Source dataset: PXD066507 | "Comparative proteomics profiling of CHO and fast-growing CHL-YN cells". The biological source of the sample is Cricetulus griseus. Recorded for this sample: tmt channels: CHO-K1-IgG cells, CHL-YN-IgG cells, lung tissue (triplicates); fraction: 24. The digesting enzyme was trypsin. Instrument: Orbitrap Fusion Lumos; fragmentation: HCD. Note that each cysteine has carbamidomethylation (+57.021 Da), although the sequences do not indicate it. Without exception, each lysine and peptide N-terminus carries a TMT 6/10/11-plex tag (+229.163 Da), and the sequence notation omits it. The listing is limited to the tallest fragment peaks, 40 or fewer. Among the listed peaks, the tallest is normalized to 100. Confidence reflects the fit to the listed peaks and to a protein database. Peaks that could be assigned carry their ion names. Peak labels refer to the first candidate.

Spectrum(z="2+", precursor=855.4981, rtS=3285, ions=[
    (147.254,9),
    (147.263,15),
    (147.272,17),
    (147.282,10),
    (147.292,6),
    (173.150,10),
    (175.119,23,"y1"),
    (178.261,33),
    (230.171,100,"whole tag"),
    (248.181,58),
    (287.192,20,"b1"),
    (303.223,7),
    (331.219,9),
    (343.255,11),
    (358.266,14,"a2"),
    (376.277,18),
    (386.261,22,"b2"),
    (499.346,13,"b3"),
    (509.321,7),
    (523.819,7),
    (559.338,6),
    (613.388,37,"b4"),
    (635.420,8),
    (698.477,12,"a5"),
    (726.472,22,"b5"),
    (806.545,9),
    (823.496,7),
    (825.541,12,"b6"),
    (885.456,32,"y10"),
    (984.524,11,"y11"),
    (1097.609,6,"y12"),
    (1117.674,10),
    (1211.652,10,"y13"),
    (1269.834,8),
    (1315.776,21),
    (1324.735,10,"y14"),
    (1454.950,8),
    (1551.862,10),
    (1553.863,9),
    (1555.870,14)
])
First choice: GVINIVPGSGGVAGQR (prob. 0.90)
Chemical formula: C71[13C]4H129N22[15N]O22
Precursor mass error: +1.7 ppm
Intensity explained: 51%
Cleavages seen: 7 of 15
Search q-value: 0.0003
Measured neutral mass: 1708.982 Da